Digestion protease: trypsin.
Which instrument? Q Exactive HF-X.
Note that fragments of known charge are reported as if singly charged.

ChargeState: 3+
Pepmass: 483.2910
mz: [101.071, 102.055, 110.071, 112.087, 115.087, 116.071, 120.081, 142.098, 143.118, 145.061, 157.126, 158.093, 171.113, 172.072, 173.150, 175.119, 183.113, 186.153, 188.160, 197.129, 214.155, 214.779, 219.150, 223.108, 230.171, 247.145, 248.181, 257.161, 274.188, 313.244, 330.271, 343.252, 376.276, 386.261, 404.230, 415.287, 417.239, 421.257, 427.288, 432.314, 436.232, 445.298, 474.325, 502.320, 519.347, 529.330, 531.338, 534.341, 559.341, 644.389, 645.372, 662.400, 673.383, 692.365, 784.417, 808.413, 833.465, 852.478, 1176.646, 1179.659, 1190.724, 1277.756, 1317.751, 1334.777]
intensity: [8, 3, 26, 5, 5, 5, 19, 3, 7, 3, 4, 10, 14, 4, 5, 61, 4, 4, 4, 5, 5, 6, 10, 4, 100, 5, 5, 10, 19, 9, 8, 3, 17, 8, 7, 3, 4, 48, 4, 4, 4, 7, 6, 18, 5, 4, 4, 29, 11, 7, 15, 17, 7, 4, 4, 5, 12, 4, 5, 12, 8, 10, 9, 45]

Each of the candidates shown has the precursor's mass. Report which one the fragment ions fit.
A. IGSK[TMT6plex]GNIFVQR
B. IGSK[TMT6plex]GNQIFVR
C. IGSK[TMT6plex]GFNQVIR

Answer B: IGSK[TMT6plex]GNQIFVR. b and y ions matched to peaks: 8 for A, 11 for B and 7 for C.

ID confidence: 99%
Assigned peaks:
- 101.071: Imm-Q
- 112.087: Imm-R-17
- 120.081: Imm-F
- 143.118: a2
- 145.061: GS internal
- 158.093: y1-17
- 171.113: b2
- 172.072: GN internal
- 175.119: y1
- 219.150: FV-28 internal
- 230.171: intact tag
- 247.145: FV internal
- 257.161: y2-17
- 274.188: y2
- 404.230: y3-17
- 415.287: K[TMT6plex]G internal
- 417.239: y7^2+
- 421.257: y3
- 427.288: SK[TMT6plex]-18 internal
- 445.298: SK[TMT6plex] internal
- 502.320: GSK[TMT6plex] internal
- 529.330: K[TMT6plex]GN internal
- 534.341: y4
- 559.341: GSK[TMT6plex]G internal
- 645.372: y5-17
- 662.400: y5
- 833.465: y7
- 1190.724: y8
- 1277.756: y9
- 1317.751: y10-17
- 1334.777: y10